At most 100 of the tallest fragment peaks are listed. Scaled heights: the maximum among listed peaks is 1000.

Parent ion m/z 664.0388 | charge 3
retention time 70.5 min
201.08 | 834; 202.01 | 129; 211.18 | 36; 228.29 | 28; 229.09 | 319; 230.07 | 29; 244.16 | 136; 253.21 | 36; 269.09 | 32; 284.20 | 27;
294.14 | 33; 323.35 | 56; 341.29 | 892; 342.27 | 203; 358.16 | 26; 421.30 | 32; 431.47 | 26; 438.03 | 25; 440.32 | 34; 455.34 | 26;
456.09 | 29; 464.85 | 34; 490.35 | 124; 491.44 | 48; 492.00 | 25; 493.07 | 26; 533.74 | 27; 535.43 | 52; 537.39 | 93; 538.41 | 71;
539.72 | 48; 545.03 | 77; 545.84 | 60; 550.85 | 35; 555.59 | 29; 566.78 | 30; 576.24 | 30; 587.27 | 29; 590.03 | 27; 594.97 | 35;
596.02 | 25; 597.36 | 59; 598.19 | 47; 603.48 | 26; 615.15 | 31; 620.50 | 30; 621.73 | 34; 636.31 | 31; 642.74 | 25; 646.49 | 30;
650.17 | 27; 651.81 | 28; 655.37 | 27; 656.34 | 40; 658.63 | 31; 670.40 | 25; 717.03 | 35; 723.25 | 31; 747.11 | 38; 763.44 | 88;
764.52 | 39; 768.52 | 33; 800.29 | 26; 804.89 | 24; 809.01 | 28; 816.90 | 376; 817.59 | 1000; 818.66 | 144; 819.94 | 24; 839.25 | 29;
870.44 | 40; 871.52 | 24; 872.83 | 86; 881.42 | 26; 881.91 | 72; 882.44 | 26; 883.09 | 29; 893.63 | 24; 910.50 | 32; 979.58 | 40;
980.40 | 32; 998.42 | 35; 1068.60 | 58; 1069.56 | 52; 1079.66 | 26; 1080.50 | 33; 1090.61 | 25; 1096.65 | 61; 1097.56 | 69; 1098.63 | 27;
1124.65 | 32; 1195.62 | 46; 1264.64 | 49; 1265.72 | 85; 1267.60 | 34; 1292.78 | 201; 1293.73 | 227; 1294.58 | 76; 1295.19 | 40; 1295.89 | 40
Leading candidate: DLEPALRPIDFSVPVPPK - secure
PTMs: none
Chemical formula: C93H148N22O26
Theoretical neutral mass: 1989.0935 Da
Intensity explained: 37%
Residues whose order the peaks leave open: D1-L2, A5-R7, P8-D10, S12-V13, P17-K18
Fragment assignments:
m/z 341.29: y3
m/z 201.08: a2
m/z 816.90: y15²⁺
m/z 229.09: b2
m/z 244.16: y2
m/z 537.39: y5
m/z 872.83: y16-H2O²⁺ or y16-NH3²⁺
m/z 1195.62: y11
m/z 870.44: y8
m/z 1267.60: b11
m/z 440.32: y4
m/z 455.34: b4
m/z 358.16: b3
m/z 871.52: y8 isotope

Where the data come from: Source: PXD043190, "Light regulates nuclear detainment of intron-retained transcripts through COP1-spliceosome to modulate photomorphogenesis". The sample material stems from Arabidopsis thaliana. Enzyme used for proteolysis: trypsin. Fragmentation was carried out by HCD, with Orbitrap Fusion as the instrument. Fragment tolerance: 0.5 m/z.